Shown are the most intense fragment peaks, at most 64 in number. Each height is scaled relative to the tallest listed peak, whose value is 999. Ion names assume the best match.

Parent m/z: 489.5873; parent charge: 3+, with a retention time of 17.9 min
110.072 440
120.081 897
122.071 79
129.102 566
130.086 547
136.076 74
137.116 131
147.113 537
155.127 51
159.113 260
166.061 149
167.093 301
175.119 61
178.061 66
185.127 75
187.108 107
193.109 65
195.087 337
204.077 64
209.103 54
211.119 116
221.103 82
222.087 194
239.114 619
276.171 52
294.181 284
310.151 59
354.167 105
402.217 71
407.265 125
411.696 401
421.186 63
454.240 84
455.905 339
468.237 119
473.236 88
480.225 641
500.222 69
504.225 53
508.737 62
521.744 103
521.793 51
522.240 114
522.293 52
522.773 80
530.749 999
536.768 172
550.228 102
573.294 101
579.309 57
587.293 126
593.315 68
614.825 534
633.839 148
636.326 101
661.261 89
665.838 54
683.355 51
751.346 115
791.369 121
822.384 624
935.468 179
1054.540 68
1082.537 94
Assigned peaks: {"y1 +K": 147.11, "y2 +F": 294.18, "y3 +L": 407.27, "y4 +D": 522.29, "y8++": 521.79, "y9++ +D": 579.31, "y10++ +A": 614.83, "y11++ +H": 683.36, "y11+++": 455.91, "b2 +TH": 239.11, "b3 +A": 310.15, "b8++": 473.24, "b9++ +D": 530.75, "b10++ +L": 587.29, "y1-H2O": 129.10, "y1-NH3": 130.09, "y2-H2O": 276.17, "b2-H2O": 221.10, "b9-H2O++": 521.74, "b9-NH3++": 522.24, "a2": 211.12, "int. HA": 209.10, "Imm-H": 110.07, "Imm-F": 120.08}
Best hit: THADRLHNDLFK, probability 0.99
Matched intensity: 54%
Species: Homo sapiens
Stretches of unproven order: R5-N8

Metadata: Source organism: Homo sapiens. Sample conditions: strain: HEK293; material: cells; extract: total proteome; method: SILAC labelling; fraction: 03. Protein cleavage by trypsin. Fragmentation mode: HCD.